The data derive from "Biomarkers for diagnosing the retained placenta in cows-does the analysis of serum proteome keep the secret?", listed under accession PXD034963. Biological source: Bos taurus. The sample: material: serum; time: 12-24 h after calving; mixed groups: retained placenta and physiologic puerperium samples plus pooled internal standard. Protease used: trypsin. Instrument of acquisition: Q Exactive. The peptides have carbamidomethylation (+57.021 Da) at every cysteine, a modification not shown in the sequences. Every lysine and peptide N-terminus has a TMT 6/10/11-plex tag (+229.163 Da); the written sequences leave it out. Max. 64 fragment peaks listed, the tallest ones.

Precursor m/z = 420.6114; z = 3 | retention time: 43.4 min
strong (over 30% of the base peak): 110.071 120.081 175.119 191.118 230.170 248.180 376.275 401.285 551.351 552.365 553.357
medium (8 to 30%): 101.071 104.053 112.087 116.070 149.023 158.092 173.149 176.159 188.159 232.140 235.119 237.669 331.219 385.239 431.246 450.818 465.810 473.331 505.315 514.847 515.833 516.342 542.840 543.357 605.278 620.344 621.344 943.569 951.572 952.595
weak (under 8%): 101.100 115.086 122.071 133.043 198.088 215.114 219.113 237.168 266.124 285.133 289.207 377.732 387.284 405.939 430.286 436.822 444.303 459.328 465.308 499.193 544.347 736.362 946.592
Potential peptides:
* TLKVQGR | 99%
Molecular formula: C50[13C]8H104N14[15N]2O14; Calculated monoisotopic mass: 1258.8127 Da; Error: -0.3 ppm; Matched intensity: 26%; Protein match: Inter-alpha-trypsin inhibitor heavy chain H4 (ITIH4, Q3T052); Residues: 882-888; Measured neutral mass: 1258.812 Da; Order not shown by the fragments: none
Labelled peaks: {"101.07": "immonium Q", "112.09": "immonium R-NH3", "158.09": "y1-NH3", "175.12": "y1", "215.11": "y2-NH3", "230.17": "intact tag", "232.14": "y2", "331.22": "b1", "401.29": "b3^2", "444.30": "b2", "450.82": "b4^2", "465.31": "y6^2", "465.81": "y6^2 iso1", "514.85": "b5^2", "543.36": "b6^2"}